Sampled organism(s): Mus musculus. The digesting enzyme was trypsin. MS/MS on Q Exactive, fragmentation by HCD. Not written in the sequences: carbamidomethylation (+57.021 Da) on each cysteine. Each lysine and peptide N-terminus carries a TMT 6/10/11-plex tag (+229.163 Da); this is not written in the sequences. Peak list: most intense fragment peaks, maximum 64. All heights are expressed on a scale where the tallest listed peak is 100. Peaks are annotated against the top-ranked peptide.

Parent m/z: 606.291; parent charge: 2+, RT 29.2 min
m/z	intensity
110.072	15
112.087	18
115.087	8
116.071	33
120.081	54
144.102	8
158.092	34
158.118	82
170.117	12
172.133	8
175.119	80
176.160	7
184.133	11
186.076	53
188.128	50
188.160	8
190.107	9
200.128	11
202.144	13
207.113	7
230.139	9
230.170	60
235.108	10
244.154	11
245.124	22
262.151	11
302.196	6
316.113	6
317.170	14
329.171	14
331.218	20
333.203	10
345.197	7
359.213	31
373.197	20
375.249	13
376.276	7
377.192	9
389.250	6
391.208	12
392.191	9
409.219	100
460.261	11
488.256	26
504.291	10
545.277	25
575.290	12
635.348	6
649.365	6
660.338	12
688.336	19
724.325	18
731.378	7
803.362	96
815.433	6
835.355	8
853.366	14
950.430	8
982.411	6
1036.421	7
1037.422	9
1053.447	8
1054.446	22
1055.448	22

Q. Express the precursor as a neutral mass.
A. It is 1210.567 Da, since (m/z − 1.00728) × 2 gives that value.

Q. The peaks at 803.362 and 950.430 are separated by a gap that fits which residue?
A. Here the gap is 147.068, a match for phenylalanine (F) with its residue mass of 147.068.

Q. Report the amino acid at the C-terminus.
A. Arginine, symbol R.

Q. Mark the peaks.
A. y1 +R = 175.12; y2 +S = 262.15; y3 +F = 409.22; y6 +GEE = 724.33; y7 +E = 853.37; b1 +E = 359.21; b2 +E = 488.26; b3 +G = 545.28; b5 +EE = 803.36; b6 +F = 950.43; y1-17 = 158.09; y2-17 = 245.12; y3-18 = 391.21; y3-17 = 392.19; y7-18 = 835.36; a1 = 331.22; a2 = 460.26; internal-FS-28 = 207.11; internal-FS = 235.11; internal-EGE = 316.11; Imm-R-17 = 112.09; Imm-F = 120.08; whole tag = 230.17

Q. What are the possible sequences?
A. EEGEEFSR [near certain, 99%]